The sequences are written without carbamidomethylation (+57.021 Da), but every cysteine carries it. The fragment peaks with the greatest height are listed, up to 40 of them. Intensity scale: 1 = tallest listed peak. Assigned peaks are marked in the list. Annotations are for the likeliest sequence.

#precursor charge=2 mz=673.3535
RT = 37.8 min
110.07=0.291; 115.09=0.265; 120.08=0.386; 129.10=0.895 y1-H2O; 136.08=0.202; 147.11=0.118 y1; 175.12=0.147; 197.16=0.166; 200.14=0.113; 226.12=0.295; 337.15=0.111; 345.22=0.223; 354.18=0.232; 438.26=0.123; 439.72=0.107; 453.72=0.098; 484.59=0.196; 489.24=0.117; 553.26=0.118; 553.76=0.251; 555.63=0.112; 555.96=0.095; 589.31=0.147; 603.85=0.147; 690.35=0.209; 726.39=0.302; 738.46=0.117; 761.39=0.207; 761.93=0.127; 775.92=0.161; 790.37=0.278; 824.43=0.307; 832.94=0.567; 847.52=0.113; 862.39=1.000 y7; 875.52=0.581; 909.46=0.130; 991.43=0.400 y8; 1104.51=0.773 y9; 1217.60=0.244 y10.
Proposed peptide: KILEDAVDEWK [0.99]
Formula: C61H96N14O20; Calculated mass: 1344.6925 Da; Bond coverage: 5 of 10; Protein: Nesprin-1 (Syne1, Q6ZWR6); Position in protein: 5202-5212; Protein's organism: Mus musculus; Observed mass: 1344.692 Da; Cleavage: one end was not made by the enzyme

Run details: Species in the dataset: Homo sapiens and Mus musculus. Sample conditions: strain: C57BL/6; material: cerebellum; genotype: wild type; extract: whole tissue lysate (8 M urea); method: Orbitrap Exploris 480. The digest was prepared with trypsin. Method used for fragmentation: HCD.